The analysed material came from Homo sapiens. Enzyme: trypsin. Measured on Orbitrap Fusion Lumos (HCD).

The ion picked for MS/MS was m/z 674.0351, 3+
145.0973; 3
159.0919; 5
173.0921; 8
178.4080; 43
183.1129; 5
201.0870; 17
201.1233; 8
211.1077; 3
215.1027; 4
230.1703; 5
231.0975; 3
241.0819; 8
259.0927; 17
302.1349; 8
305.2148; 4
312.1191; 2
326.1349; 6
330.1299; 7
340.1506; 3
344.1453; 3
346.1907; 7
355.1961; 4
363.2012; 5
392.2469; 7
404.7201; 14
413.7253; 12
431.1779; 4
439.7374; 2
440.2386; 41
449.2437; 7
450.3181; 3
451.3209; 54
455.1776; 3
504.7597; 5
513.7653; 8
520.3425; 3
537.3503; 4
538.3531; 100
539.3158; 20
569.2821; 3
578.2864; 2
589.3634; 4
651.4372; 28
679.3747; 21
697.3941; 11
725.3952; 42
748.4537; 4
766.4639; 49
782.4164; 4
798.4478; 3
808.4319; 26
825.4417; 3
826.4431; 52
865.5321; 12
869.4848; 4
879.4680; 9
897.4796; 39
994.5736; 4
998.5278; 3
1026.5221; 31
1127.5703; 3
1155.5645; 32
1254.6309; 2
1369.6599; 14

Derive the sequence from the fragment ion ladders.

Given a precursor m/z of 674.0351 and a charge of 3+, the neutral mass equals 2019.083 Da.

y ladder (C-terminus first), start = water + proton (19.018):
y1 451.3209: +432.3031 = K(+304.21)
y2 538.3531: +87.0322 = S
y3 651.4372: +113.0841 = L/I
y4 766.4639: +115.0267 = D
y5 865.5321: +99.0682 = V
y6 994.5736: +129.0415 = E
Subtracting the last y ion from MH+: 1025.52 = an unresolved gap

b ladder, starting at 1.007 for a proton, read from the N-terminus:
b1 392.2469: +391.2396 = S with the terminal +304.21
b2 539.3158: +147.0689 = F
b3 725.3952: +186.0794 = W
b4 826.4431: +101.0479 = T
b5 897.4796: +71.0365 = A
b6 1026.5221: +129.0425 = E
b7 1155.5645: +129.0424 = E
b8 1254.6309: +99.0664 = V
b9 1369.6599: +115.0290 = D
The gap from the last b ion to the whole peptide (MH+, less water) is 632.42, which corresponds to an unresolved gap

The assignment is [TMTpro]-SFWTAEEVDLSK[TMTpro], and calculation gives its mass as 2019.081 Da. Caveat: nothing in these steps tells L from I.

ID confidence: 99%
Fragment annotation: 451.32 = y1, 538.35 = y2, 651.44 = y3, 766.46 = y4, 865.53 = y5, 994.57 = y6, 392.25 = b1, 539.32 = b2, 725.40 = b3, 826.44 = b4, 897.48 = b5, 1026.52 = b6, 1155.56 = b7, 1254.63 = b8, 1369.66 = b9, 520.34 = y2-H2O, 748.45 = y4-H2O, 808.43 = b4-H2O, 879.47 = b5-H2O, 697.39 = a3, 798.45 = a4, 869.48 = a5, 998.53 = a6, 1127.57 = a7, 145.10 = int TA-CO, 173.09 = int TA, 183.11 = int LS-H2O, 201.09 = int AE, 201.12 = int LS, 215.10 = int VD, 231.10 = int EE-CO, 241.08 = int EE-H2O, 259.09 = int EE, 302.13 = int TAE, 312.12 = int AEE-H2O, 326.13 = int EVD-H2O, 330.13 = int AEE, 344.15 = int EVD, 431.18 = int TAEE, 159.09 = immonium W, 305.21 = intact tag